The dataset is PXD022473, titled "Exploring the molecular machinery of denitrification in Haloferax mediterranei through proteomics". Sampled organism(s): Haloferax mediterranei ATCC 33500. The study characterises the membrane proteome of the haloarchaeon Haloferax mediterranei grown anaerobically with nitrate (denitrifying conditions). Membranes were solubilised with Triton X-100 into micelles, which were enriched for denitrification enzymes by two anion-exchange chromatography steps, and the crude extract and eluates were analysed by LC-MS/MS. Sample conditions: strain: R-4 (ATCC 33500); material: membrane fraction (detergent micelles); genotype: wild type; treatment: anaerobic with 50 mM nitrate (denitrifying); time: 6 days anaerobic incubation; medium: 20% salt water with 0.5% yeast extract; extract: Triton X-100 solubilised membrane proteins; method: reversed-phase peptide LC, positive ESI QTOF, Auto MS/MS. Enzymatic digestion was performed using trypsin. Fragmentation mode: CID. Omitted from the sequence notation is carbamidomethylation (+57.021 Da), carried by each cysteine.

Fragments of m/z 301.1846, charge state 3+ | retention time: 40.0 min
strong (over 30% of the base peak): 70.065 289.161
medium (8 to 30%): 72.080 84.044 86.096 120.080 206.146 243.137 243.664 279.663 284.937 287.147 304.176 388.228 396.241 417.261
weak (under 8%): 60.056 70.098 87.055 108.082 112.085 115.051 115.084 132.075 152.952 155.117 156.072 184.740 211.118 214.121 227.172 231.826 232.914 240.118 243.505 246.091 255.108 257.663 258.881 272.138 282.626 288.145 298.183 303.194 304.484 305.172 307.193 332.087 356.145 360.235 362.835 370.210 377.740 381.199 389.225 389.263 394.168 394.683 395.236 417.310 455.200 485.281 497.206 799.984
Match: FRIPVNR [high]
Mods: none | Formula: C41H68N14O9 | Monoisotopic mass: 900.5294 Da | Share of listed intensity explained: 56% | Cleavages seen: 5 of 6 | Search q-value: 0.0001 | Taxon: Haloferax mediterranei | Measured neutral mass: 900.532 Da
Annotation: {"y2": 289.16, "y3": 388.23, "y4": 485.28, "y6²⁺": 377.74, "b2": 304.18, "b3": 417.26, "b4²⁺": 257.66, "b5²⁺": 307.19, "y2-NH3": 272.14, "b2-NH3": 287.15, "a3": 389.26, "P immonium": 70.07, "V immonium": 72.08, "L/I immonium": 86.10, "N immonium": 87.06, "F immonium": 120.08}